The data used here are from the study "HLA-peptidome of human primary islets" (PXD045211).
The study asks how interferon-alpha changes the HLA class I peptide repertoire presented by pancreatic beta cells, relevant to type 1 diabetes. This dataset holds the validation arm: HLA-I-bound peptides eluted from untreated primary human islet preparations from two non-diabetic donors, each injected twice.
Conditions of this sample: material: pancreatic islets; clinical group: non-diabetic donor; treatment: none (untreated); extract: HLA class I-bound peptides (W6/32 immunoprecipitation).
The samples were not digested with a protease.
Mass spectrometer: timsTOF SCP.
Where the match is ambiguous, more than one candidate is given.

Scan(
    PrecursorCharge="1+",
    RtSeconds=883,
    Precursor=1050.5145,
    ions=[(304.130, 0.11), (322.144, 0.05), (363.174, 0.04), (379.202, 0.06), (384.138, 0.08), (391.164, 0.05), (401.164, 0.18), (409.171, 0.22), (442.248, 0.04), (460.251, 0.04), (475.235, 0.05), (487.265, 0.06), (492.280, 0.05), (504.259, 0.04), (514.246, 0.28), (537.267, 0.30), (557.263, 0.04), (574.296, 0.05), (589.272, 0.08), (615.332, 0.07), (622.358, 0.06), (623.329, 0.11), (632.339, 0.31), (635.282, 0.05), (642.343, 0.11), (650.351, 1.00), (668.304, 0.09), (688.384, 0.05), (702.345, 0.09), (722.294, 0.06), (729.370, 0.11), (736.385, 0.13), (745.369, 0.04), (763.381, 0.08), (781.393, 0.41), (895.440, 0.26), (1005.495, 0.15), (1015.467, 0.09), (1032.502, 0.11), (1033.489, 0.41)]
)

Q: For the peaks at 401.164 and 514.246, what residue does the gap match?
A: The difference is 113.082, which corresponds to leucine or isoleucine (L/I), residue mass 113.084.

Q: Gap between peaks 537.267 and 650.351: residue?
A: The residue mass of leucine or isoleucine (L/I) is 113.084, which matches the gap of 113.084.

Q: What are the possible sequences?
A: GTYSKIMNH
Confidence in the match: 0.99

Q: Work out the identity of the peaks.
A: 322.144 -> b3, 379.202 -> int YSK, 391.164 -> b4-H2O, 401.164 -> y3, 409.171 -> b4, 487.265 -> int KIMN, 492.280 -> int YSKI, 514.246 -> y4, 537.267 -> b5, 622.358 -> a6, 632.339 -> b6-H2O, 642.343 -> y5, 650.351 -> b6, 729.370 -> y6, 763.381 -> b7-H2O, 781.393 -> b7, 895.440 -> b8, 1032.502 -> p-H2O, 1033.489 -> p-NH3

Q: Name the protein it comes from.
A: Rho-associated protein kinase 1 (ROCK1, Q13464), residues 285 to 293.

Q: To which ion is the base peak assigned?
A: At m/z 650.351: b6, corresponding to the first 6 residues (GTYSKI), charge 1+.